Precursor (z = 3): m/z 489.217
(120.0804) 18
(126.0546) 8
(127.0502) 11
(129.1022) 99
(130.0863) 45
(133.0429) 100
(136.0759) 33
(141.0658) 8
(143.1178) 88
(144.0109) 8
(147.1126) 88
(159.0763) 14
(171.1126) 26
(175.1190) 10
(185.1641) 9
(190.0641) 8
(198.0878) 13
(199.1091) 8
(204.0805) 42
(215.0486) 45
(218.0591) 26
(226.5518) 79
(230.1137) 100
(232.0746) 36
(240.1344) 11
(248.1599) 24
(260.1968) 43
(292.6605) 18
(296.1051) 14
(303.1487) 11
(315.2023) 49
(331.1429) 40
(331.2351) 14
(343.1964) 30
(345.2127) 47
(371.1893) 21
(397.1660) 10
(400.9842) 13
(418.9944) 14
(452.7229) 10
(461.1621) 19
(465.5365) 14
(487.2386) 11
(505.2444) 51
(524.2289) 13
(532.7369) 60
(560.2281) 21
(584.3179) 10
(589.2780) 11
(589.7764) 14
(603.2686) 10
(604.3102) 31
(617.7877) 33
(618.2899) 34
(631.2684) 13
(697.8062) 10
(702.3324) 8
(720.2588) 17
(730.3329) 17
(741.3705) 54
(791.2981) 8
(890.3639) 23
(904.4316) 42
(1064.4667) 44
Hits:
#1 AC(+57.02)GIC(+57.02)YHVC(+57.02)PTK [99%]
PTMs: carbamidomethylation on C2, carbamidomethylation on C5 and carbamidomethylation on C9; Elemental formula: C61H96N18O18S3; Share of listed intensity explained: 56%; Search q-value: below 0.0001; Observed mass: 1464.629 Da; Order not shown by the fragments: none
Labelled peaks: 147.1126 (y1); 248.1599 (y2); 345.2127 (y3); 505.2444 (y4); 604.3102 (y5); 741.3705 (y6); 371.1893 (y6 2+); 904.4316 (y7); 452.7229 (y7 2+); 1064.4667 (y8); 532.7369 (y8 2+); 589.2780 (y9 2+); 617.7877 (y10 2+); 697.8062 (y11 2+); 465.5365 (y11 3+); 232.0746 (b2); 129.1022 (y1-H2O); 130.0863 (y1-NH3); 487.2386 (y4-H2O); 204.0805 (a2); 331.1429 (int(C(+57.02)GI)); 397.1660 (int(HVC(+57.02))); 461.1621 (int(C(+57.02)YH)); 560.2281 (int(C(+57.02)YHV)); 133.0429 (C(cam) immonium); 136.0759 (Y immonium); 589.7764 (y9 2+ isotope); 618.2899 (y10 2+ isotope)

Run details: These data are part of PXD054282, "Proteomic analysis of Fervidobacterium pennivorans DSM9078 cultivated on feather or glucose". The sample was obtained from Fervidobacterium pennivorans DSM 9078. Sample conditions: strain: DSM 9078; genome: CP003260. The digest was prepared with trypsin. Data were collected on Orbitrap Exploris 480.